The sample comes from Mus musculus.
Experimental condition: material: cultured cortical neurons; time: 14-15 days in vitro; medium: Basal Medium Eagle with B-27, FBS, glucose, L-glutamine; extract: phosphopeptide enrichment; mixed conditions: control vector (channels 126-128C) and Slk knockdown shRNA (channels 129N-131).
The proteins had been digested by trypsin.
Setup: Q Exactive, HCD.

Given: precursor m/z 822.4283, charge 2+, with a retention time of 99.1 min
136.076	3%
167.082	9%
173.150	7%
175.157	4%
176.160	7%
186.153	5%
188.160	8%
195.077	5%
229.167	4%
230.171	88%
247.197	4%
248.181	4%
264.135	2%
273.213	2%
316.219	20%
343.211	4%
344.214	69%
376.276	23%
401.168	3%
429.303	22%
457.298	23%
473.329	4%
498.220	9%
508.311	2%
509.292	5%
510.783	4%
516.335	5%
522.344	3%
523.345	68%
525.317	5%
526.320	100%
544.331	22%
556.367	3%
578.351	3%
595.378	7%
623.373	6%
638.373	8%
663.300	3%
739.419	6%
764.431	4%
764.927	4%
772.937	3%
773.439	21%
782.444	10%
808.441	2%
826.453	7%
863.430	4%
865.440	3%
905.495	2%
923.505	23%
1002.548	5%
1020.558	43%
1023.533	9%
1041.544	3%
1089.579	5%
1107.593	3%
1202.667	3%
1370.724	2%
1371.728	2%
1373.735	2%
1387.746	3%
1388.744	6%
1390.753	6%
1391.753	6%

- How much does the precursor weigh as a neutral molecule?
  Multiplying (m/z − 1.00728) by 2 gives a neutral mass of 1642.842 Da.

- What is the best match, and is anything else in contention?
  (+229.16)-NLS(+79.97)PPSTDFK(+229.16) - very strong

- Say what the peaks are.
  526.320 is b3-H3PO4; 230.171 is whole tag; 344.214 is b1; 523.345 is y2; 1020.558 is y7; 457.298 is b2; 923.505 is y6; 376.276 is y1; 429.303 is a2; 773.439 is parent-H3PO4++; 316.219 is a1; 498.220 is PPSTD internal; 1023.533 is b8-H3PO4; 638.373 is y3; 826.453 is y5; 623.373 is b4-H3PO4; 739.419 is y4; 1002.548 is y7-H2O; 1089.579 is y8-H3PO4; 510.783 is y7++; 401.168 is PSTD internal; 1202.667 is y9-H3PO4; 905.495 is y6-H2O; 808.441 is y5-H2O

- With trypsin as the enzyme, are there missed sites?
  No.

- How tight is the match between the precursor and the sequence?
  Calculated m/z: 822.4259; error: +2.9 ppm.

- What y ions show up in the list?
  y1, y2, y3, y4, y5, y6 and y7.

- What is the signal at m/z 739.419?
  The peak at m/z 739.419 is assigned to y4, which represents the last 4 residues (TDFK), charge 1+.